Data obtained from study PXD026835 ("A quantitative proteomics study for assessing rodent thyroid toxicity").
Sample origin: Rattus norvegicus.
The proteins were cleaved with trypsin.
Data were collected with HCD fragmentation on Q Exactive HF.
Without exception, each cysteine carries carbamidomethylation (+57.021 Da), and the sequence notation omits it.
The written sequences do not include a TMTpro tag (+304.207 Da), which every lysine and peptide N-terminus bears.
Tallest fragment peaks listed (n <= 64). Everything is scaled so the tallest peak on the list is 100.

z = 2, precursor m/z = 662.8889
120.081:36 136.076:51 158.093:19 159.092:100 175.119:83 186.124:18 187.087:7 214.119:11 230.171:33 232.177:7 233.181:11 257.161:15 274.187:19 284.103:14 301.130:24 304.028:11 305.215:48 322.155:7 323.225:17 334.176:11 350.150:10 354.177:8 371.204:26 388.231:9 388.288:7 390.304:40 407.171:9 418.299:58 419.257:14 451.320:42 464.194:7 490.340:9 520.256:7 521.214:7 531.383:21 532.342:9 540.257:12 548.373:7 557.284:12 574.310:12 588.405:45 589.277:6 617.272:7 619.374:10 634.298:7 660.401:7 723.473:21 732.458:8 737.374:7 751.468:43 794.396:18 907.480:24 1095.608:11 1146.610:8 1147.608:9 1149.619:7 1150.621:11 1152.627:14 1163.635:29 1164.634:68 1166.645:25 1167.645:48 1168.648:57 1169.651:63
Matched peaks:
136.076,immonium Y
158.093,y1-NH3+
159.092,immonium W
175.119,y1+
186.124,NV-CO internal
214.119,NV internal
257.161,y2-NH3+
274.187,y2+
301.130,WN internal
305.215,cleaved tag
322.155,YW-CO internal
334.176,LGY internal
350.150,YW internal
371.204,y3-NH3+
388.231,y3+
390.304,a1+
407.171,GYW internal
418.299,b1+
464.194,YWN internal
520.256,LGYW internal
521.214,GYWN internal
531.383,b2+
557.284,y4-NH3+
574.310,y4+
588.405,b3+
723.473,a4+
737.374,y5+
751.468,b4+
794.396,y6+
907.480,y7+
Matches:
1. ILGYWNVR, secure, 99%
Share of listed intensity explained: 55% | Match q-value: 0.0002 | Observed mass: 1323.763 Da